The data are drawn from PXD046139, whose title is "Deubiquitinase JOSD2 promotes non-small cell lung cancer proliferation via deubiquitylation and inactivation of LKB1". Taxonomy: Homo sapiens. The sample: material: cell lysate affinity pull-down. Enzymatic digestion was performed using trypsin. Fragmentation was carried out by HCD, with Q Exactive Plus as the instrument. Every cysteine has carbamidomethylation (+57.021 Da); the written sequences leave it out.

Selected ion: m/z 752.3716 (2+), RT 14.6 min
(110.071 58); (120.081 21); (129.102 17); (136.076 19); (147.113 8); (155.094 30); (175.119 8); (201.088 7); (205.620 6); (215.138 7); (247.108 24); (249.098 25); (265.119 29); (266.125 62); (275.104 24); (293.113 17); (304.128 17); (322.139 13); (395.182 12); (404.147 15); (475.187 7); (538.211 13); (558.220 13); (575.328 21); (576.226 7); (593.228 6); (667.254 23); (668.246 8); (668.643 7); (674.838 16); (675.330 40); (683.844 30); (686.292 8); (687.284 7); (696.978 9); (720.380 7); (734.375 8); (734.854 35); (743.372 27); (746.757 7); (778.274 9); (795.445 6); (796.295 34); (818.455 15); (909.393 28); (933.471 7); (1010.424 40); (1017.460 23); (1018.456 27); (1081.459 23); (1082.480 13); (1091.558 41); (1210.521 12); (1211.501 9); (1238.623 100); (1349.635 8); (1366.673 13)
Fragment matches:
imm H	110.071
imm F	120.081
y1+	175.119
b2-NH3+	249.098
b2+	266.125
b3-H2O+	395.182
y5+	575.328
y12-H2O++	674.838
y12-NH3++	675.330
y12++	683.844
b6+	686.292
prec-H2O++	743.372
y7+	818.455
y8+	933.471
y10+	1091.558
y11+	1238.623
y12-NH3+	1349.635
y12+	1366.673
Best candidate: HQFGTDKDVFGPR (confidence 99%)
Formula: C67H98N20O20
Calculated mass: 1502.7266 Da
Precursor mass error: +1.3 ppm
Matched intensity: 45%
Bond coverage: 7 of 12
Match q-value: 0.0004
Source protein: SR-related and CTD-associated factor 4 (SCAF4, O95104)
Protein positions: 75-87
Precursor neutral mass: 1502.729 Da